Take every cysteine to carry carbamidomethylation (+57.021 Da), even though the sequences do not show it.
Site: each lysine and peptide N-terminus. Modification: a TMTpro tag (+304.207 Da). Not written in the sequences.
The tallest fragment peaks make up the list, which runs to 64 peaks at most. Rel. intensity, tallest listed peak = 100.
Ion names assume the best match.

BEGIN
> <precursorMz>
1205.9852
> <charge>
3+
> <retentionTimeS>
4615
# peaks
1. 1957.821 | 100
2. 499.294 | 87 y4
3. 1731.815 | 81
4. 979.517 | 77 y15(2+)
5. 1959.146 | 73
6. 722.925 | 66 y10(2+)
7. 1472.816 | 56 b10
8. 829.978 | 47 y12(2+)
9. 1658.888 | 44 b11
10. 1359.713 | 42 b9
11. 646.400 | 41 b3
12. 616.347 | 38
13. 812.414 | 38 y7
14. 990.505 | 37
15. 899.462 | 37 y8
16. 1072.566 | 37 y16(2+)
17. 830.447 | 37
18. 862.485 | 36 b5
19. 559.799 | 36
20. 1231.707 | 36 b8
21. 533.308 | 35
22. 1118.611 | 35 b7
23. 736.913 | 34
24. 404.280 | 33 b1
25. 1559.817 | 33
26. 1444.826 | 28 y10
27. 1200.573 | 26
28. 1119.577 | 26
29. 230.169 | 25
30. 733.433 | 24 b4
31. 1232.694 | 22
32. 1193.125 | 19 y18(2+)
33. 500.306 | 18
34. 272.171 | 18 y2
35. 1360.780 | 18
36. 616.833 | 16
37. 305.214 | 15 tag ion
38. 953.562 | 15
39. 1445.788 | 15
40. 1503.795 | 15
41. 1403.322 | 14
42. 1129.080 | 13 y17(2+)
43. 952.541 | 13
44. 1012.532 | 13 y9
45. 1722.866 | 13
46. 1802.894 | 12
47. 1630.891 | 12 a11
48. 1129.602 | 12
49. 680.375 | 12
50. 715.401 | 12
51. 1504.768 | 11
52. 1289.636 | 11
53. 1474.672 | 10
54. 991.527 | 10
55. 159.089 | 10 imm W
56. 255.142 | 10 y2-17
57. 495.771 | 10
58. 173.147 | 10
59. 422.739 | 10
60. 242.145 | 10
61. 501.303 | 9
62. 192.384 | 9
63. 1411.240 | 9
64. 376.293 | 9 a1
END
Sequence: VELSEQQLQLWPSDVDKLSPTDNLPR
How sure: 99%
PTMs: only the fixed ones
Molecular formula: C148[13C]14H261N37[15N]4O51
Calculated monoisotopic mass: 3614.9441 Da
Mass error: -2.9 ppm
Backbone bonds with an ion: 16 of 25
From protein: 2',3'-cyclic-nucleotide 3'-phosphodiesterase (CNP, P09543)
Protein positions: 300-325
Protein's organism: Homo sapiens

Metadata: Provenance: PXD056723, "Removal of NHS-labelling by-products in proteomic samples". Species in the dataset: Homo sapiens and Bos taurus. Sample conditions: strain: Expi293; material: cell line tryptic peptides; treatment: Tris quench. The enzyme used for digestion was trypsin. Mass spectrometer: Orbitrap Ascend. Fragmentation method: HCD.